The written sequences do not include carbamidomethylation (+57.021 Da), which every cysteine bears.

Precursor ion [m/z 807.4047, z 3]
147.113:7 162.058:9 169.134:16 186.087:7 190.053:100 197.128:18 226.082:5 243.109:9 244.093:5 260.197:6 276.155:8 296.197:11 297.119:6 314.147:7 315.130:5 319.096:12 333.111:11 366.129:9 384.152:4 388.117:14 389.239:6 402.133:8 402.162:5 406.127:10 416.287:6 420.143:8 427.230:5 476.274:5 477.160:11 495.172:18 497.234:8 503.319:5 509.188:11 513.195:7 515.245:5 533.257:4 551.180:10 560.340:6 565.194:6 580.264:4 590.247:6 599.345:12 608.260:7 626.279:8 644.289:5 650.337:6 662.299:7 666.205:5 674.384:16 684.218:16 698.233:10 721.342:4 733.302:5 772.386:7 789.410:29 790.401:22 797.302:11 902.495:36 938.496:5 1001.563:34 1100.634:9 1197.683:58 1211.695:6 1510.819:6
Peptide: (ac)-M(ox)ESYDIIANQPVVIDNGSGVIK
Probability: 99%
Close rivals: -
PTMs: acetylation on the N-terminus and oxidation on M1 | Molecular formula: C105H170N26O37S | Precursor error: -0.8 ppm | Explained intensity: 71% | Bonds covered: 17 of 21 | Measured neutral mass: 2419.192 Da | Order not fixed by the main ion series: Y4-D5, A8-Q10, G19-V20
Labelled peaks: y1 = 147.113, a1 = 162.058, int(PV-CO) = 169.134, int(AN) = 186.087, b1 = 190.053, int(PV) = 197.128, int(NQ) = 243.109, y2 = 260.197, int(PVV) = 296.197, int(ANQ) = 314.147, b2 = 319.096, int(SYD) = 366.129, b3-H2O = 388.117, b3 = 406.127, y4 = 416.287, int(IANQ) = 427.230, int(ESYD) = 495.172, y5 = 503.319, b4-H2O = 551.180, y6 = 560.340, y12^2+ = 599.345, b5-H2O = 666.205, y7 = 674.384, b5 = 684.218, b6-CH4SO = 733.302, y8-NH3 = 772.386, y8 = 789.410, b6 = 797.302, y9 = 902.495, y10 = 1001.563, y11 = 1100.634, y12 = 1197.683, y15 = 1510.819

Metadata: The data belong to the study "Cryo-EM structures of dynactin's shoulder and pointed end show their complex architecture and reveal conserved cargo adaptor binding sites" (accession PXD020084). Origin (species): Homo sapiens. Purified dynactin crosslinked with BS3, acetone precipitated, reduced, alkylated, Lys-C/trypsin digested; crosslinks enriched by SCX or peptide SEC fractionation; nanoLC on 50 cm EASY-Spray column, Orbitrap Fusion Lumos data-dependent acquisition. Sample details: run type: fraction series; material: purified dynactin complex from brain; treatment: BS3 crosslinking; dose: 1.5 mM BS3; time: 2 hours crosslinking at 4 °C; extract: peptide size exclusion crosslink enrichment; fraction: SEC fraction 10. Digestion: trypsin. Note that the instrument was Orbitrap Fusion Lumos.